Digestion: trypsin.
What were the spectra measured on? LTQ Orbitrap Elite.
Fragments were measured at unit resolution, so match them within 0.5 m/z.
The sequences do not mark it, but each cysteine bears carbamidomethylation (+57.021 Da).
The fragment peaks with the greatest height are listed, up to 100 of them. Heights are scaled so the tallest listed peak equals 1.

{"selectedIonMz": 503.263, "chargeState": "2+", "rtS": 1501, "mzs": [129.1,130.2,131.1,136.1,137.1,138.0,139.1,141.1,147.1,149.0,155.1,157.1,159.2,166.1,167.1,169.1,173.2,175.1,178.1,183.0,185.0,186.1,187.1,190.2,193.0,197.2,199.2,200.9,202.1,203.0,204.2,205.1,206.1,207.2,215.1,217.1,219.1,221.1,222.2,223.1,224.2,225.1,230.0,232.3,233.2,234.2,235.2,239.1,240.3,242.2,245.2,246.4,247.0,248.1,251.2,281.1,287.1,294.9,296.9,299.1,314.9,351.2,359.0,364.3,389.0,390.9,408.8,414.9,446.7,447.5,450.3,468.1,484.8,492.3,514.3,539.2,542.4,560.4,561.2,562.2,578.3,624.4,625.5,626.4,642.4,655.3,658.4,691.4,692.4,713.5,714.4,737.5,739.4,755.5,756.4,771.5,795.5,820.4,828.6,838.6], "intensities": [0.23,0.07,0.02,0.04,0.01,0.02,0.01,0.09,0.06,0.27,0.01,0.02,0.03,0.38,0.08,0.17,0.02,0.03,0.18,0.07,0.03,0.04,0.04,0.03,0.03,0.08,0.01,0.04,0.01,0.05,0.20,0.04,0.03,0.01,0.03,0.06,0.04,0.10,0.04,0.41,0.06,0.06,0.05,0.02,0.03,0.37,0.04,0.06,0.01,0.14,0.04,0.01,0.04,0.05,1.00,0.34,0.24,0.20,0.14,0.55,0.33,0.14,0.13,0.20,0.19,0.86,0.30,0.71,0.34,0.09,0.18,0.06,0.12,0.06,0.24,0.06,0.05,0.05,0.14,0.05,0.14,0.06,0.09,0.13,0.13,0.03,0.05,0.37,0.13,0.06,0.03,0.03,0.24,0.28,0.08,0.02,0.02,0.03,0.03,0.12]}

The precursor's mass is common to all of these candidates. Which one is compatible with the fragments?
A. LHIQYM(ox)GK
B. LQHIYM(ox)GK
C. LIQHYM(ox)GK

LHIQYM(ox)GK (A).

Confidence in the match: 0.99
Fragment annotation:
y1-H2O 129.1
imm(Y) 136.1
y1 147.1
y2 204.2
a2 223.1
b2-H2O 233.2
b2 251.2
y3 351.2
b3 364.3
y7 2+ 446.7
b4 492.3
y4 514.3
y5 642.4
y6 755.5
y6 isotope 756.4